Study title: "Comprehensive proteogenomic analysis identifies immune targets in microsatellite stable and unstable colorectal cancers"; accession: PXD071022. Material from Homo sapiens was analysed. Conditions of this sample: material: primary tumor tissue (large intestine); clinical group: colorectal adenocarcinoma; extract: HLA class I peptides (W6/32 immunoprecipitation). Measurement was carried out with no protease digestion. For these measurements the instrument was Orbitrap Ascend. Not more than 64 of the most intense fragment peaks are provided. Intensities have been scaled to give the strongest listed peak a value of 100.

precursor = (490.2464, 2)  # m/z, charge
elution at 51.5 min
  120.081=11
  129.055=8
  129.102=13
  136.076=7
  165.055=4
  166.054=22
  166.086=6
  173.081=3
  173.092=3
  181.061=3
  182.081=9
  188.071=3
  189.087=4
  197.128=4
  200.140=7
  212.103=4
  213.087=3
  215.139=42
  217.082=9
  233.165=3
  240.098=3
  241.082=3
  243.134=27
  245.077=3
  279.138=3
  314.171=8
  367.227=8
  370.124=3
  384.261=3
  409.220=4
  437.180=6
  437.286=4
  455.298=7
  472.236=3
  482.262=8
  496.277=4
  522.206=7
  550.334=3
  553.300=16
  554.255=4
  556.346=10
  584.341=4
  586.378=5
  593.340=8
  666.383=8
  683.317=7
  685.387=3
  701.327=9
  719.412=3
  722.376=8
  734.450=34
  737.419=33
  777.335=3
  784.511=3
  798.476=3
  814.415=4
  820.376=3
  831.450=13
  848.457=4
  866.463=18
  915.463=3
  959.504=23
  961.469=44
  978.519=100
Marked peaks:
| m/z | ion |
|---|---|
| 166.086 | y1 +F |
| 409.220 | y3 +RS |
| 593.340 | y5 +LA |
| 240.098 | b2-H2O |
| 241.082 | b2-NH3 |
| 370.124 | b3-NH3 |
| 120.081 | imm F |
Candidate: QEELARSF [0.90]
Calculated mass: 978.4771 Da | Explained intensity: 6% | Backbone bonds with an ion: 3 of 7 | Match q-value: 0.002 | Source protein: Serine/threonine-protein kinase pim-1 (PIM1, P11309) | Residues: 140-147 | Precursor neutral mass: 978.478 Da | Residues whose order the peaks leave open: Q1-E3, L4-A5, R6-S7
Probable co-eluting peptide: LEALAKATY, charge 2, m/z 490.28; its peaks: y1 182.081, b2 243.134, b3 314.171, y4 482.262, y5 553.300, y6 666.383, y7 737.419, b8 798.476, y8 866.463